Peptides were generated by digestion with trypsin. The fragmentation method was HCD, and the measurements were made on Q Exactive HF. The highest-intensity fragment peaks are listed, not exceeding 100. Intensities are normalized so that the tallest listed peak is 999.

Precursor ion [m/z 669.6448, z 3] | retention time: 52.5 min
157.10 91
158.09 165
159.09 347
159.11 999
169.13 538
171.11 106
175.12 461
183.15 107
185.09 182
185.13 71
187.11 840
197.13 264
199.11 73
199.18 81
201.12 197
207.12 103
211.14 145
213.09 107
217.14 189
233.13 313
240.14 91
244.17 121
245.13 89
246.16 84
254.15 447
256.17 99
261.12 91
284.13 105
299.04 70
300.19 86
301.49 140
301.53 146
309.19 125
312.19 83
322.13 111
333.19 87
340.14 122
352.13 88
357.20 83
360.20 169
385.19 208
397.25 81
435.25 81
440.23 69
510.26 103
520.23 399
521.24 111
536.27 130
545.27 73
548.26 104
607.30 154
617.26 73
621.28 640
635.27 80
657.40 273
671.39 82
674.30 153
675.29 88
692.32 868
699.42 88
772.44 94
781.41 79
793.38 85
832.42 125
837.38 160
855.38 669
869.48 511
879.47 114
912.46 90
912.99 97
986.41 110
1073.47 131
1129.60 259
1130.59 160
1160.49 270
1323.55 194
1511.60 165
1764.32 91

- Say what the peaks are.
  y1	175.12
y2	246.16
y3	360.20
y4	520.23
y5	621.28
y6	692.32
y7	855.38
y8	986.41
y9	1073.47
y10	1160.49
y11	1323.55
y13	1511.60
b2	187.11
b3	300.19
b4	397.25
y1-NH3	158.09
y6-H2O	674.30
y6-NH3	675.29
y7-H2O	837.38
a2	159.11
int(VG)	157.10
int(PV-CO)	169.13
int(LP-CO)	183.15
int(PV)	197.13
int(LP)	211.14
int(PVG)	254.15
int(GMY)	352.13
int(PVGM)	385.19

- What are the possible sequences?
  SVLPVGMYSSMYATC(cam)NAR [secure]

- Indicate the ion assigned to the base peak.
  Identity of m/z 159.11: a2 - the first 2 residues (SV), charge 1+, minus CO.

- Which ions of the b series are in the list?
  b2, b3 and b4.

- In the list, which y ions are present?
  y1, y2, y3, y4, y5, y6, y7, y8, y9, y10, y11 and y13.